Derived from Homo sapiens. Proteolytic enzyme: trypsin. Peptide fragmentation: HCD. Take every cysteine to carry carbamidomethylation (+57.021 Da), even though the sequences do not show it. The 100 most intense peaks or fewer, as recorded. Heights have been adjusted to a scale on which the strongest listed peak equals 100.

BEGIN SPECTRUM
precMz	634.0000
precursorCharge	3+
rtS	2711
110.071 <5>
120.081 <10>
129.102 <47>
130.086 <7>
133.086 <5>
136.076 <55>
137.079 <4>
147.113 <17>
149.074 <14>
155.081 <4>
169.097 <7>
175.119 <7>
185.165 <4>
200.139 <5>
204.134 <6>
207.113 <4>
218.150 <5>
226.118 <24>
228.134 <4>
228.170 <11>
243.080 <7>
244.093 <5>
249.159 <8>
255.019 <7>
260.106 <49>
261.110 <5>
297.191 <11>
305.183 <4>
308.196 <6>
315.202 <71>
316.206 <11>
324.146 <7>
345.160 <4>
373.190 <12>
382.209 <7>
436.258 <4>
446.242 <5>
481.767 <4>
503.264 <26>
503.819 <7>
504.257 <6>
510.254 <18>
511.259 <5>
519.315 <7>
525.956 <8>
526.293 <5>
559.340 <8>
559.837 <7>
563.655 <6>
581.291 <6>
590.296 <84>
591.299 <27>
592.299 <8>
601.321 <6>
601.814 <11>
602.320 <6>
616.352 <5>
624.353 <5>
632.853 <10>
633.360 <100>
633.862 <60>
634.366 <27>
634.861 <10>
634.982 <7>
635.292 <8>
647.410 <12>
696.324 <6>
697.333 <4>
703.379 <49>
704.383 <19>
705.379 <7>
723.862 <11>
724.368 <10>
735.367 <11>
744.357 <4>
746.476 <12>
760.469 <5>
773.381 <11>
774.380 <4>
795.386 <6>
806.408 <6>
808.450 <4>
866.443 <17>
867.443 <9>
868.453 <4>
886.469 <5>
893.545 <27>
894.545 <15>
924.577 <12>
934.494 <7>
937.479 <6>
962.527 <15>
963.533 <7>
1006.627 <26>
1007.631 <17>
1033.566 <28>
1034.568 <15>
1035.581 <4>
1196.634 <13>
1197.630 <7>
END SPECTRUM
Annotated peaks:
y1 +K: 147.113
y2 +A: 218.150
y3 +P: 315.202
y4 +M: 446.242
y5 +G: 503.264
y6 +S: 590.296
y7 +L: 703.379
y8 +Y: 866.443
y9 +A: 937.479
y14^2: 723.862
b2 +VK: 228.170
b7: 760.469
b9 +SD: 962.527
b9^2: 481.767
b10 +A: 1033.566
b11 +Y: 1196.634
y1-H2O: 129.102
y1-NH3: 130.086
y2-H2O: 200.139
y3-H2O: 297.191
b3-NH3: 308.196
b4-NH3: 436.258
int PA: 169.097
int PQ: 226.118
int PPLSD: 510.254
int PPLSDA: 581.291
imm(Y): 136.076
imm(Y)+i: 137.079
y3+i: 316.206
int PPLSD+i: 511.259
y6+i: 591.299
y6+2i: 592.299
y7+i: 704.383
y14^2+i: 724.368
y8+i: 867.443
y8+2i: 868.453
b9+i: 963.533
b10+i: 1034.568
b11+i: 1197.630
Peptide: VKPQPPLSDAYLSGMPAK at M+1, probability 0.90
Elemental formula: C86H139N21O25S; Monoisotopic mass: 1897.9972 Da; Bond coverage: 12 of 17; Species: Homo sapiens; Residues the ladder does not order: V1-K2, P3-Q4, P5-L7, S8-D9